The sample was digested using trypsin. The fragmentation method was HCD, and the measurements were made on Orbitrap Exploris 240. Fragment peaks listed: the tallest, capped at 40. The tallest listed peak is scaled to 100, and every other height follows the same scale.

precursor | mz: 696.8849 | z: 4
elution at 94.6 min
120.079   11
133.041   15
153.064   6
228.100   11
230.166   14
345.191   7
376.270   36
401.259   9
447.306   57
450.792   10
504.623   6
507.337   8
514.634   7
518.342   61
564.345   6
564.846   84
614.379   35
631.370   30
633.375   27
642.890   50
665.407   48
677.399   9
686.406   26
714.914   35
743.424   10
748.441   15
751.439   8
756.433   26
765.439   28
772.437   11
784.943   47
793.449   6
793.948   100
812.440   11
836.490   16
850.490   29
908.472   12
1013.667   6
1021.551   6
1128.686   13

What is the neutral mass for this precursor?
It is 2783.510 Da, since (m/z − 1.00728) × 4 gives that value.

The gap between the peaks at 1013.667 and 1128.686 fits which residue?
A difference of 115.019 is observed; it matches aspartate (D), residue mass 115.027.

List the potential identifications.
[TMT6plex]-DK[TMT6plex]VVLDVGSGTGILC[Carbamidomethyl]M[Oxidation]FAAK[TMT6plex] (confidence 0.99)

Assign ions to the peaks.
120.079 imm. F
133.041 imm. C(cam)
230.166 tag ion
345.191 b1
376.270 y1
401.259 b3²⁺
447.306 y2
450.792 b4²⁺
507.337 b5²⁺
518.342 y3
564.846 b6²⁺
614.379 b7²⁺
642.890 b8²⁺
665.407 y4
677.399 b9-H2O²⁺
686.406 b9²⁺
714.914 b10²⁺
748.441 y5-CH4SO
756.433 b11-H2O²⁺
765.439 b11²⁺
784.943 b12-H2O²⁺
793.948 b12²⁺
812.440 y5
850.490 b13²⁺
908.472 y6-CH4SO
1013.667 b5
1021.551 y7-CH4SO
1128.686 b6

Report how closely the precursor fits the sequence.
Since the calculated m/z is 696.8956, the error works out to -15.4 ppm.

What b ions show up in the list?
b1, b3, b4, b5, b6, b7, b8, b9, b10, b11, b12 and b13.